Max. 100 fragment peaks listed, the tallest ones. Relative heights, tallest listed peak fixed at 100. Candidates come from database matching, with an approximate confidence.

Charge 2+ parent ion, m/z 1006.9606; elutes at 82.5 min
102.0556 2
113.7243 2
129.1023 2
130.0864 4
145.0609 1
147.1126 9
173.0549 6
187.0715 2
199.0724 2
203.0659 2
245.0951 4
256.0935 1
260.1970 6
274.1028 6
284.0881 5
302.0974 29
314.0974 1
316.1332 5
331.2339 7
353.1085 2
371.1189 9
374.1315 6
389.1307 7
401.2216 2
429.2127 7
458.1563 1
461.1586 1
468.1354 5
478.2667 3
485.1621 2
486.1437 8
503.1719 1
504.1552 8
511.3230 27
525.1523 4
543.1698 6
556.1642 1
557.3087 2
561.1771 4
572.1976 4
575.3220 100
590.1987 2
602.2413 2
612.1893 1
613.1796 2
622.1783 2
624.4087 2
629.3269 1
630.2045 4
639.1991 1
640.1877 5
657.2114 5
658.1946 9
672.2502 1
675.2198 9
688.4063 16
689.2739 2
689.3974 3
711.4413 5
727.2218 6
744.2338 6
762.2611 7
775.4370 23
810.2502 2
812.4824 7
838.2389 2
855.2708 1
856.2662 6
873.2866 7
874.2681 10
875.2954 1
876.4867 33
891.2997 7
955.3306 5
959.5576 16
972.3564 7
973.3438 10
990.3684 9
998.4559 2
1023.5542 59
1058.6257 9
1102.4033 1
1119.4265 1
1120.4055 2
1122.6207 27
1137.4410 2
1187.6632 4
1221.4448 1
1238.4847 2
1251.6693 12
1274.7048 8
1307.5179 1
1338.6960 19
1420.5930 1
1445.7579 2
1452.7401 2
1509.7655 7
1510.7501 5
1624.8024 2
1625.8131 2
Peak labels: [(102.0556, "E immonium"), (129.1023, "y1-18"), (130.0864, "y1-17"), (145.0609, "a2"), (147.1126, "y1"), (173.0549, "b2"), (187.0715, "int. GE"), (203.0659, "int. SD"), (245.0951, "int. PM[Oxidation]"), (260.1970, "y2"), (274.1028, "a3"), (284.0881, "b3-18"), (302.0974, "b3"), (316.1332, "int. PM[Oxidation]A"), (331.2339, "y3"), (371.1189, "b4-18"), (374.1315, "int. SDGN"), (389.1307, "b4"), (478.2667, "y4"), (486.1437, "b5-18"), (504.1552, "b5"), (511.3230, "y5-64"), (543.1698, "b6-18"), (561.1771, "b6"), (575.3220, "y5"), (624.4087, "y6-64"), (657.2114, "b7-18"), (658.1946, "b7-17"), (675.2198, "b7"), (688.4063, "y6"), (711.4413, "y7-64"), (744.2338, "b8-18"), (762.2611, "b8"), (775.4370, "y7"), (812.4824, "y8-64"), (873.2866, "b9-18"), (874.2681, "b9-17"), (876.4867, "y8"), (891.2997, "b9"), (959.5576, "y9-64"), (972.3564, "b10-18"), (973.3438, "b10-17"), (990.3684, "b10"), (998.4559, "p-17(2+)"), (1023.5542, "y9"), (1058.6257, "y10-64"), (1119.4265, "b11-18"), (1120.4055, "b11-17"), (1122.6207, "y10"), (1137.4410, "b11"), (1187.6632, "y11-64"), (1221.4448, "b12-17"), (1238.4847, "b12"), (1251.6693, "y11"), (1274.7048, "y12-64"), (1307.5179, "b13-18"), (1338.6960, "y12"), (1420.5930, "b14-18"), (1445.7579, "y14-64"), (1452.7401, "y13"), (1509.7655, "y14"), (1624.8024, "y15"), (1625.8131, "y15 isotope")]
Interpretation: DGESDGNSEVFTSLPM[Oxidation]AIK (99%)
Modifications: oxidation on M16
Molecular formula: C84H133N21O34S
Intensity explained: 87%
Taxon: Arabidopsis thaliana
Precursor neutral mass: 2011.907 Da

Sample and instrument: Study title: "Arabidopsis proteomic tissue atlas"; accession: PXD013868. The sample under study is from Arabidopsis thaliana. The sample: strain: Columbia-0; genotype: wild type. Digestion: trypsin. Acquired on Q Exactive HF with HCD.